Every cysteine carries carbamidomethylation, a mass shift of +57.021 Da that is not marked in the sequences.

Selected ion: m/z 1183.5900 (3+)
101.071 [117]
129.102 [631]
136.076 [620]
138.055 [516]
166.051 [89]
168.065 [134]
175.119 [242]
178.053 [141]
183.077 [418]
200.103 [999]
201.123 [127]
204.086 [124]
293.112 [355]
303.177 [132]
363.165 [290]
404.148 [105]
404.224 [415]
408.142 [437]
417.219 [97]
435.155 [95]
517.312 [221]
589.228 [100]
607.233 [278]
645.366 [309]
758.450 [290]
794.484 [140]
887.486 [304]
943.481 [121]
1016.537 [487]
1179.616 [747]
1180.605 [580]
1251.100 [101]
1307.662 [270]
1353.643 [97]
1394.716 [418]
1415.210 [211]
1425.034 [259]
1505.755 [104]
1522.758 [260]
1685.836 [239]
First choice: AQYEDIAQKSKAEAESLYQSKYEELQITAGR selected as M+1, medium; AQYEDIAQ[+0.9840]KSKAEAESLYQSKYEELQITAGR, very low
The 1 Da shift has two readings: isotope or deamidation.
Organism: Homo sapiens | Observed mass: 3547.748 Da (M+1 peak)
Ion assignments for the leading candidate: imm. Q (101.07), imm. Y (136.08), y1 (175.12), b2-NH3 (183.08), b2 (200.10), internal SL (201.12), internal YE (293.11), y3 (303.18), b3 (363.17), y4 (404.22), internal YED (408.14), y5 (517.31), b5-H2O (589.23), b5 (607.23), y6 (645.37), y7 (758.45), y8 (887.49), y16²⁺ (943.48), y9 (1016.54), y10 (1179.62), y12 (1394.72), y13-NH3 (1505.76), y13 (1522.76), y14 (1685.84)

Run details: The specimen is from Homo sapiens. Conditions of this sample: material: peripheral blood mononuclear cells; treatment: untreated control; extract: cytoplasmic proteins; method: LC-MS/MS, Q Exactive. Digestion of the proteins employed trypsin. Fragment ions were generated by HCD.